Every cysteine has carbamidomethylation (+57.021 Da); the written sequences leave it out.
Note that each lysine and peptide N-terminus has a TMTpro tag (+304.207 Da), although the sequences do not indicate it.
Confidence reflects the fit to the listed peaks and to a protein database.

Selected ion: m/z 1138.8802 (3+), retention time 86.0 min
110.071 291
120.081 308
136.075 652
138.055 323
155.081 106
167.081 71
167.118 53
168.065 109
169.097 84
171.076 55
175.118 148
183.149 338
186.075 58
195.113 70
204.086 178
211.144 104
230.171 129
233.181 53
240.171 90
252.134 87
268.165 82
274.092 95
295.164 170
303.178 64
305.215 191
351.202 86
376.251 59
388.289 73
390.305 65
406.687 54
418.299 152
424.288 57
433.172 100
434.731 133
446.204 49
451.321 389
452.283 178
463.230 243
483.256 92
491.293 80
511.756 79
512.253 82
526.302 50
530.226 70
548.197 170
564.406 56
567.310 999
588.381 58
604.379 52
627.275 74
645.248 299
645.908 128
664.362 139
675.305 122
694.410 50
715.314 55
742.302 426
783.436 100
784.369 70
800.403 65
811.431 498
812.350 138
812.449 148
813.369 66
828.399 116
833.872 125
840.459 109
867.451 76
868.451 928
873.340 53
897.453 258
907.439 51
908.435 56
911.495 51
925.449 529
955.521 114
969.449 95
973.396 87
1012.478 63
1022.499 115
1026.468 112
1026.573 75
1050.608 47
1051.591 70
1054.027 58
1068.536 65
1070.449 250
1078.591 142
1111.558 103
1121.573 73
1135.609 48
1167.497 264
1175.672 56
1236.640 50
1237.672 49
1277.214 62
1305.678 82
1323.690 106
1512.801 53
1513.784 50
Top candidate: FDPFGPIGTSPPGPNPDHLPPPGYDDMYL
ID confidence: probable, 90%
Modifications: only the fixed ones; Chemical formula: C153[13C]7H225N33[15N]2O46S; Calculated monoisotopic mass: 3413.6239 Da; Precursor error: -1.5 ppm; Explained intensity: 47%; Cleavages seen: 12 of 28; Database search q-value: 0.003; Species: Homo sapiens; Neutral mass: 3413.619 Da; Residues the ladder does not order: P6-I7, T9-S10, P11-L19, P22-M27, Y28-L29
Peak assignments: 295.164 (y2 +YL), 973.396 (y8), 1070.449 (y9 +P), 1167.497 (y10 +P), 452.283 (b1 +F), 567.310 (b2 +D), 664.362 (b3 +P), 811.431 (b4 +F), 868.451 (b5 +G), 1078.591 (b7 +PI), 1135.609 (b8 +G), 1323.690 (b10 +TS), 1305.678 (b10-H2O), 424.288 (a1), 783.436 (a4), 840.459 (a5), 252.134 (int PPG), 268.165 (int GPI), 433.172 (int PGYD), 463.230 (int PDHL), 512.253 (int PPPGY), 530.226 (int PPGYD), 548.197 (int PGYDD), 627.275 (int PPPGYD), 645.248 (int PPGYDD), 110.071 (Imm-H), 120.081 (Imm-F), 136.075 (Imm-Y), 305.215 (tag ion)

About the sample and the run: The biological material was derived from Homo sapiens. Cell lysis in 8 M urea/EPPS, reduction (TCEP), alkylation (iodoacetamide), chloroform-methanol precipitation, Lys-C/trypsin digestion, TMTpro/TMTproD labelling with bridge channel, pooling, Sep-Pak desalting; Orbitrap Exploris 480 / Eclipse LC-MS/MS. Proteins were cut into peptides with trypsin. MS2 fragmentation method: HCD.